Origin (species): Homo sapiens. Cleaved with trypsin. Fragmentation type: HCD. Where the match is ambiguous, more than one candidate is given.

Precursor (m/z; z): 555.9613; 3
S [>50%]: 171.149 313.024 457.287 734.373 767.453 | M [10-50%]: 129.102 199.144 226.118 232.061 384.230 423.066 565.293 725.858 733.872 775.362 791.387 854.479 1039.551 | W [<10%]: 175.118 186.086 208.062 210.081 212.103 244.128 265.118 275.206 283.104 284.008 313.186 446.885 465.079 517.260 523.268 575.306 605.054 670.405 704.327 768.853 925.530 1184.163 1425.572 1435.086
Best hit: VVN[+0.9840]ANQNASPNVPGKR
Assignment confidence: 0.45
Competing matches: VVNAN[+0.9840]QNASPNVPGKR (confidence 0.25); VVNANQ[+0.9840]NASPNVPGKR (confidence 0.20)
Too few site-determining ions to place the modification firmly.
From protein: MAX gene-associated protein (MGA, Q8IWI9) | Protein positions: 599-614 | Taxon: Homo sapiens | Neutral mass: 1664.862 Da
Peak identities, assuming the first: y1 175.118; y4 457.287; y6 670.405; y7 767.453; y7 2+ 384.230; y8 854.479; y9 925.530; y10 1039.551; y14 2+ 734.373; b2 199.144; y11-H2O 2+ 575.306; y14-NH3 2+ 725.858; a2 171.149; internal AN 186.086; internal PN 212.103